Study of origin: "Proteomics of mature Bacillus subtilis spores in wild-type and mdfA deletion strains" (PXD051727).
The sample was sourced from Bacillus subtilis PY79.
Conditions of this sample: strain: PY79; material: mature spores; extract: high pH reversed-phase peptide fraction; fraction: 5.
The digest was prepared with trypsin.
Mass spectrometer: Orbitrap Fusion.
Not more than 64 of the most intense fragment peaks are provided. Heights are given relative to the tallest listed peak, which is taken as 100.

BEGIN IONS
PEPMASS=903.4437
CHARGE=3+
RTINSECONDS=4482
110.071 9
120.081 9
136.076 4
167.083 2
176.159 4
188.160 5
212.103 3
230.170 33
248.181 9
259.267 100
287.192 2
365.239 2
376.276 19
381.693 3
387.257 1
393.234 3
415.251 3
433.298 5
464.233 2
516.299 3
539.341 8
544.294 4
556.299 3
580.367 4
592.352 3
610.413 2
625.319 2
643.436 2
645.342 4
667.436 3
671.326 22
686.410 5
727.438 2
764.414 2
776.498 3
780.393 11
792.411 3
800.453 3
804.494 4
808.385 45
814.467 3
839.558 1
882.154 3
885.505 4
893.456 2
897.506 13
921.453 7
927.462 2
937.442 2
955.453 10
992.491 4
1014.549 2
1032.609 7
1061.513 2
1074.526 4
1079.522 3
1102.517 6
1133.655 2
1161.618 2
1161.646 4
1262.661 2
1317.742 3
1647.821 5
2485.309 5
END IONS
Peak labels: 376.28 = y1, 539.34 = y2, 686.41 = y3, 800.45 = y4, 897.51 = y5, 393.23 = b1, 556.30 = b2, 671.33 = b3, 808.39 = b4, 955.45 = b5, 1102.52 = b6, 937.44 = b5-H2O, 365.24 = a1, 780.39 = a4, 927.46 = a5, 1074.53 = a6, 110.07 = imm. H, 120.08 = imm. F, 136.08 = imm. Y, 230.17 = whole tag
ID: (+229.16)-YYDHFFYTTDGATPNFYK(+229.16)
Certainty: 99%
Modifications: a TMT 6/10/11-plex tag on the N-terminus and a TMT 6/10/11-plex tag on K18
Precursor error: +3.4 ppm
Bonds covered: 11 of 17
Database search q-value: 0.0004
Species: Bacillus subtilis
Precursor neutral mass: 2707.309 Da
Probably mixed in: (+229.16)-GQETFEASFFGK(+229.16)/2 at m/z 903.48, with 415.25 = b2, 433.30 = y2, 544.29 = b3, 580.37 = y3, 645.34 = b4, 727.44 = y4, 792.41 = b5, 814.47 = y5, 885.51 = y6, 921.45 = b6, 992.49 = b7, 1014.55 = y7, 1079.52 = b8, 1161.62 = y8, 1262.66 = y9